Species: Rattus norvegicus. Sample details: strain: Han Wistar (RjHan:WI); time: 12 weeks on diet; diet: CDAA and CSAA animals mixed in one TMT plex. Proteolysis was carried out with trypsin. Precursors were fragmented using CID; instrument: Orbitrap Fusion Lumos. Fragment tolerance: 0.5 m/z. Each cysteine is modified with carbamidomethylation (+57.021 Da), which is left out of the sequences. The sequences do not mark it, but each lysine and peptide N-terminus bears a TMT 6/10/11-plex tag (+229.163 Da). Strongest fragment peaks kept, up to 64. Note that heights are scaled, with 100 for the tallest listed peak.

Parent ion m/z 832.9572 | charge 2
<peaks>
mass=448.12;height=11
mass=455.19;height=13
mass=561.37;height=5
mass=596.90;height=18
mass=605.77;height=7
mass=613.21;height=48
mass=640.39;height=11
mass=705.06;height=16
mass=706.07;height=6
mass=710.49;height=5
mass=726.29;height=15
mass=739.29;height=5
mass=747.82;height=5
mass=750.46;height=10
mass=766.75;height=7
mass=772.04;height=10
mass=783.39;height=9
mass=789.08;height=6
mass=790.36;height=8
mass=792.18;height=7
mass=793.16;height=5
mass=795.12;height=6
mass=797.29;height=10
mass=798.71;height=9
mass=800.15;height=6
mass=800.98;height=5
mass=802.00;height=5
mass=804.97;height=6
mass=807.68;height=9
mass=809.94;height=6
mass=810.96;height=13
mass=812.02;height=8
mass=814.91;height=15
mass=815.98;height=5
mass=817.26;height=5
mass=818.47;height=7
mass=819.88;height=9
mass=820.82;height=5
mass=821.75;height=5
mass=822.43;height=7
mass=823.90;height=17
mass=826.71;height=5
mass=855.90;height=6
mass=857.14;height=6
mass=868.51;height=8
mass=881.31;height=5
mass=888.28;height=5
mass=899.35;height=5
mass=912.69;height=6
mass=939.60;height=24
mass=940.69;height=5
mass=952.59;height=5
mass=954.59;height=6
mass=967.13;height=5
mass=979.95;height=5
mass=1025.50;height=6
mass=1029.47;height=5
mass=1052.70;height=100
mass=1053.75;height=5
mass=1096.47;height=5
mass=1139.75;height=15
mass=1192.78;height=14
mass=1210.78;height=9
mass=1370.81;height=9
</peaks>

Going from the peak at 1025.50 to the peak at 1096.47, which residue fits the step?
With a residue mass of 71.04, alanine (A) matches the gap of 70.97.

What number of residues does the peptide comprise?
Residues: 13.

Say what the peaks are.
{"455.19": "y3", "613.21": "y5", "640.39": "b4", "726.29": "y6", "797.29": "y7", "823.90": "parent-H2O²⁺", "868.51": "b6", "939.60": "b7", "940.69": "b7 M+1", "1025.50": "y9", "1052.70": "b8", "1053.75": "b8 M+1", "1096.47": "y10", "1139.75": "b9", "1192.78": "b10-H2O", "1210.78": "b10", "1370.81": "b11"}

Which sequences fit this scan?
LLIADLAISACEF
Confidence: 99%
Other contenders: none

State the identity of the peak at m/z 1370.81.
The ion b11 gives the peak at m/z 1370.81; it corresponds to the first 11 residues (LLIADLAISAC), charge 1+.